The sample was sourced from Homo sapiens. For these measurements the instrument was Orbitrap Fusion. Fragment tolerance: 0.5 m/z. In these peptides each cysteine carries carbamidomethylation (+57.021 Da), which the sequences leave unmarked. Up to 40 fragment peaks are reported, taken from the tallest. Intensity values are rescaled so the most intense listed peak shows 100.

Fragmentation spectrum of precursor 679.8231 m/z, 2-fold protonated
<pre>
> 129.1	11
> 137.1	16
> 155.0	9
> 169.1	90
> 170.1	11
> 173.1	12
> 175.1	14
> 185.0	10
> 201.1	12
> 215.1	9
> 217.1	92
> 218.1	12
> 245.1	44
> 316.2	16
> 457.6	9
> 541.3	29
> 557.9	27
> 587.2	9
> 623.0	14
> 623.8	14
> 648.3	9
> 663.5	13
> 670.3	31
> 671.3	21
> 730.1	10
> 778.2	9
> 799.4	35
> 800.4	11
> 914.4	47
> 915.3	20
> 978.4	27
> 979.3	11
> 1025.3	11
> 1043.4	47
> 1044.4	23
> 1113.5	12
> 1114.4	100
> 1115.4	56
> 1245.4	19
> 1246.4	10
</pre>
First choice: LMAEDEEGYR(+10)K(+8)
Probability correct: 0.99
Modified residues: a heavy SILAC label on R10 and a heavy SILAC label on K11; Molecular formula: C44[13C]12H89N9[15N]6O21S; Matched intensity: 65%; Backbone bonds with an ion: 8 of 10
Ion assignments: 1114.4 (y9), 217.1 (a2), 1115.4 (y9 isotope), 914.4 (y7), 1043.4 (y8), 245.1 (b2), 799.4 (y6), 670.3 (y5), 541.3 (y4), 557.9 (y9²⁺), 1044.4 (y8 isotope), 915.3 (y7 isotope), 1245.4 (y10), 316.2 (b3), 137.1 (y1-H2O), 800.4 (y6 isotope), 1246.4 (y10 isotope), 155.0 (y1), 457.6 (y7²⁺)